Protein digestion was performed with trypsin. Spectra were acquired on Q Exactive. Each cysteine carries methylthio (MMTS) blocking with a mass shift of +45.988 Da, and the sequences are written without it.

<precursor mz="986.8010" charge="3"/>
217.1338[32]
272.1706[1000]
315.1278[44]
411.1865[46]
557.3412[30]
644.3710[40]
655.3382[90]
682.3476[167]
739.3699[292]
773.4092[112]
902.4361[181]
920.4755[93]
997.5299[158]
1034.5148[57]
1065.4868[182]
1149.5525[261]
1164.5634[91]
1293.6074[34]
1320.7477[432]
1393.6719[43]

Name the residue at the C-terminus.
Arginine, i.e. R.

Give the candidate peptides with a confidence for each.
RLSSLSEFNDPFSNAEVYYGPPTDPR 0.99

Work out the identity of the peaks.
272.1706: y2; 682.3476: y6; 739.3699: y7; 902.4361: y8; 1065.4868: y9; 1164.5634: y10; 1293.6074: y11; 557.3412: b5; 644.3710: b6; 773.4092: b7; 920.4755: b8; 1034.5148: b9; 1149.5525: b10; 1393.6719: b12; 315.1278: int. NAE; 411.1865: int. PPTD

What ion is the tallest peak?
The ion observed at m/z 272.1706 is y2. It represents the last 2 residues (PR), charge 1+.

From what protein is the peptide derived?
Cytosolic neutral trehalase (NTH1, P32356), residues 18 to 43.